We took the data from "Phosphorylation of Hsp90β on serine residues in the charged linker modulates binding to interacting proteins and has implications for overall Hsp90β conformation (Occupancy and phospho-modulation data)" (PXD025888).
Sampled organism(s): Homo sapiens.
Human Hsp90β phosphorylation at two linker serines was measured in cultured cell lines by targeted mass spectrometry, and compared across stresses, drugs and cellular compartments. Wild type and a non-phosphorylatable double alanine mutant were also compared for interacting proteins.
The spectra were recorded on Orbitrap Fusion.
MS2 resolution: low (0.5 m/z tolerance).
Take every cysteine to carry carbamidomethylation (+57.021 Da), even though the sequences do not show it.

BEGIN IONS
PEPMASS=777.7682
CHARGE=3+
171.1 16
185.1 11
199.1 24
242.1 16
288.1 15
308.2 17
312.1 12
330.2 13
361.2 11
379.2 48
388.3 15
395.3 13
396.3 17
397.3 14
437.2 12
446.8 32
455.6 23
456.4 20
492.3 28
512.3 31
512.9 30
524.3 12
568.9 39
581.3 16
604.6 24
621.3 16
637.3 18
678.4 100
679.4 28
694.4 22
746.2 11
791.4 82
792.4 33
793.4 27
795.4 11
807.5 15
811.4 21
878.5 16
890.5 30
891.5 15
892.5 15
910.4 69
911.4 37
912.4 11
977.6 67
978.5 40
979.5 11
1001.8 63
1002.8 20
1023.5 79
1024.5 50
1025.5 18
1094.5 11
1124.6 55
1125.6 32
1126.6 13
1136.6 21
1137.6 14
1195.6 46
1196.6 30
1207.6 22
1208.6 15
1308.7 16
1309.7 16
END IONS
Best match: TPMPPISSVLLAFSVLGELHSK[Label:13C(6)15N(2)]
Estimated probability: 0.95
Chemical formula: C101[13C]6H175N23[15N]2O30S
Mass error: +1.2 ppm
Share of listed intensity explained: 77%
Source protein: Centromere/kinetochore protein zw10 homolog (ZW10, O43264)
Protein positions: 219-240
Protein's organism: Homo sapiens
Precursor neutral mass: 2330.283 Da
Residues whose order the peaks leave open: T1-P2, S21-K22
Interpreted peaks: 171.1: a2 | 199.1: b2 | 242.1: y2 | 312.1: b3-H2O | 330.2: b3 | 361.2: y3-H2O | 379.2: y3 | 396.3: y7(2+) | 437.2: y12(3+) | 492.3: y4 | 512.3: b10(2+) | 524.3: b5 | 568.9: b11(2+) | 604.6: b12(2+) | 621.3: y5 | 637.3: b6 | 678.4: y6 | 679.4: y6 13C | 791.4: y7 | 792.4: y7 13C | 811.4: b8 | 890.5: y8 | 891.5: y8 13C | 892.5: b9-H2O | 910.4: b9 | 911.4: b9 13C | 977.6: y9 | 978.5: y9 13C | 1001.8: y19(2+) | 1023.5: b10 | 1024.5: b10 13C | 1124.6: y10 | 1125.6: y10 13C | 1136.6: b11 | 1137.6: b11 13C | 1195.6: y11 | 1196.6: y11 13C | 1207.6: b12 | 1208.6: b12 13C | 1308.7: y12 | 1309.7: y12 13C